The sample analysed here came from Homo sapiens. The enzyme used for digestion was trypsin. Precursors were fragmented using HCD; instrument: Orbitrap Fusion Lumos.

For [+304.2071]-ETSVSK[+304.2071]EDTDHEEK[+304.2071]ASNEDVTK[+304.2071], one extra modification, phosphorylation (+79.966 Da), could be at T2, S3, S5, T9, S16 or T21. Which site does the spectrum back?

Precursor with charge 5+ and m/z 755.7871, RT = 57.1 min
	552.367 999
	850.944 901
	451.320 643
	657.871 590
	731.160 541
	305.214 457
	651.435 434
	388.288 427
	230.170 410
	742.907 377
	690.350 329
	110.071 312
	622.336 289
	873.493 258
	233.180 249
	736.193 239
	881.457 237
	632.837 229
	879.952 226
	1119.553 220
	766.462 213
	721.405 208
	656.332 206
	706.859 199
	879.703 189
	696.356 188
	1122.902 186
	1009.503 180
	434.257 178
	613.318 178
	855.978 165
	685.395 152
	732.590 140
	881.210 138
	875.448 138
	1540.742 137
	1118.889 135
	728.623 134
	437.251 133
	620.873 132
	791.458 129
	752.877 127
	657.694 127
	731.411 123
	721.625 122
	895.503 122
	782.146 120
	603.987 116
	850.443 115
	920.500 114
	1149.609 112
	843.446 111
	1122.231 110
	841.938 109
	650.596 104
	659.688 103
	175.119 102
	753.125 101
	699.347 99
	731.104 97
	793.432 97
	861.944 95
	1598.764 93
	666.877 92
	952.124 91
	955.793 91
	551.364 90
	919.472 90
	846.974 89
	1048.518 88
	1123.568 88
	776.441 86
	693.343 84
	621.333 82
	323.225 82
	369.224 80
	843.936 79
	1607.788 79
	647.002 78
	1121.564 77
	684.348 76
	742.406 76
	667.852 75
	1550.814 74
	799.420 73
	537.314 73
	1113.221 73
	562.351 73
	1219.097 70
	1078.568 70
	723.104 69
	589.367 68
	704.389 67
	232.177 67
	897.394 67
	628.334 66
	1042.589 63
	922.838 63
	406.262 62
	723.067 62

For y2 at 552.367, y3 at 651.435 and y4 at 766.462, S16 gives a match and placement on T21 gives none. Agreement with b11^3 at 613.318, b12^3 at 656.332 and b10^2 at 850.944 is found for S16 but not for T9. The evidence from b12^3 at 656.332, b8^2 at 742.907 and b10^2 at 850.944 fits S16 and not S5. The answer is S16, corresponding to [+304.2071]-ETSVSK[+304.2071]EDTDHEEK[+304.2071]AS[+79.9663]NEDVTK[+304.2071].

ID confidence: very high
Labelled peaks: 451.32 is y1, 552.37 is y2, 651.44 is y3, 766.46 is y4, 895.50 is y5, 434.26 is b1, 622.34 is b3, 721.41 is b4, 620.87 is b6^2, 685.40 is b7^2, 742.91 is b8^2, 793.43 is b9^2, 850.94 is b10^2, 919.47 is b11^2, 613.32 is b11^3, 656.33 is b12^3, 1048.52 is b13^2, 699.35 is b13^3, 843.45 is b14^3, 1078.57 is y7-H3PO4, 1149.61 is y8-H3PO4, 791.46 is y9-H3PO4^2, 855.98 is y10-H3PO4^2, 920.50 is y11-H3PO4^2, 1219.10 is y16-H3PO4^2, 841.94 is b10-H2O^2, 406.26 is a1, 736.19 is precursor-H3PO4^5, 562.35 is internal K[+304.2071]E, 110.07 is immonium H, 305.21 is whole tag